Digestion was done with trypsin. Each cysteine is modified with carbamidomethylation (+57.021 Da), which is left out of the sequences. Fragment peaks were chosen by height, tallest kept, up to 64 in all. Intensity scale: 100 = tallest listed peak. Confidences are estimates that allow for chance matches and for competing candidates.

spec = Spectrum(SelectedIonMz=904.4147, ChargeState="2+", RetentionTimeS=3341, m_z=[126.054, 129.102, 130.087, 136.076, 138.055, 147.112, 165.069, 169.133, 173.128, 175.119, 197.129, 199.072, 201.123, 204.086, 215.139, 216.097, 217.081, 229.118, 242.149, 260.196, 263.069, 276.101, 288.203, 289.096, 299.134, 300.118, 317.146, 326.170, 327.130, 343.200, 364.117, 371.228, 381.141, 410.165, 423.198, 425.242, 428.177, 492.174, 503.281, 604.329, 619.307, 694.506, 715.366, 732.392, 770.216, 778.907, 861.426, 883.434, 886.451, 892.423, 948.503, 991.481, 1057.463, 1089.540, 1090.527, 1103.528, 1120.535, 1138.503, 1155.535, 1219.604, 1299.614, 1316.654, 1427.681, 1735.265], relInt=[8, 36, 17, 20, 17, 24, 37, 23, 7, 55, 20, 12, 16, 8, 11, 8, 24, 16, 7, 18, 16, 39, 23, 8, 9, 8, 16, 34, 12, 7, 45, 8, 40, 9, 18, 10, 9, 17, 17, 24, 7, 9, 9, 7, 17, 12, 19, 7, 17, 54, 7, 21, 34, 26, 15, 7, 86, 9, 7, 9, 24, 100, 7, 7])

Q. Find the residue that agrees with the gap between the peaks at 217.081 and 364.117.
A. Gap 147.036: methionine (M) with oxidation, residue mass 147.035.

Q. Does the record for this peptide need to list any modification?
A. Yes, the peptide has oxidation on M3.

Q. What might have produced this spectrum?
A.
* TDM[+15.9949]QPVEVCQTNEIK, probability 99%

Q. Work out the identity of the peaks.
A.
y1 +K	147.112
y2 +I	260.196
y4 +NE	503.281
y5 +T	604.329
y6 +Q	732.392
y7 +C	892.423
y8 +V	991.481
y9 +E	1120.535
y10 +V	1219.604
y11 +P	1316.654
b2 +TD	217.081
b3 +M[+15.9949]	364.117
b4 +Q	492.174
y1-H2O	129.102
y1-NH3	130.087
y3-H2O	371.228
y6-NH3	715.366
y11-NH3	1299.614
y12-NH3	1427.681
b2-H2O	199.072
b3-CH4SO	300.118
b4-CH4SO	428.177
internal PV-CO	169.133
internal PV	197.129
internal VE-CO	201.123
internal TN	216.097
internal VE	229.118
internal DM[+15.9949]	263.069
internal M[+15.9949]Q	276.101
internal CQ	289.096
internal PVE	326.170
internal PVEV	425.242

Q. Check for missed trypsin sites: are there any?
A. Count: 0.

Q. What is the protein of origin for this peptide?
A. UDP-N-acetylglucosamine--dolichyl-phosphate N-acetylglucosaminephosphotransferase (A0A3Q0KFU7), residues 98 to 112.

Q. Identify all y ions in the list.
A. y1, y2, y4, y5, y6, y7, y8, y9, y10 and y11.